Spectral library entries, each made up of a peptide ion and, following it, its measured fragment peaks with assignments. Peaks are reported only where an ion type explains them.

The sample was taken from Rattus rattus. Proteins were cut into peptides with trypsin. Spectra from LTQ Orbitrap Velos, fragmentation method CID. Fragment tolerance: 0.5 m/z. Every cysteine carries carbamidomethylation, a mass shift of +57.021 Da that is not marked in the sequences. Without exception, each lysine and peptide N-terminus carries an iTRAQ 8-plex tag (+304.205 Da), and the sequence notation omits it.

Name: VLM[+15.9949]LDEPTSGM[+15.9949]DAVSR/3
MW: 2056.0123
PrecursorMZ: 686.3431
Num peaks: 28
262.2 18 y2+
361.3 10 y3+
376.3 9 a1+ or y7++
404.4 25 b1+
419.7 6 y8++
432.4 7 y4+
509.9 34 y10-H2O++
517.4 23 b2+
518.9 100 y10++
547.3 13 y5+
583.5 7 y11++
610.5 7 b8++
694.4 7 y6+
751.5 43 y7+
752.5 16 y7+ iso1
777.6 12 b4+
838.5 19 y8+
848.9 9 b13++
892.6 27 b5+
893.6 10 b5+ iso1
898.8 24 b14++
939.5 6 y9+
942.2 8 b15++
1018.5 13 y10-H2O+
1021.6 86 b6+
1022.6 41 b6+ iso1
1036.5 25 y10+
1037.5 14 y10+ iso1
Estimated probability: 99%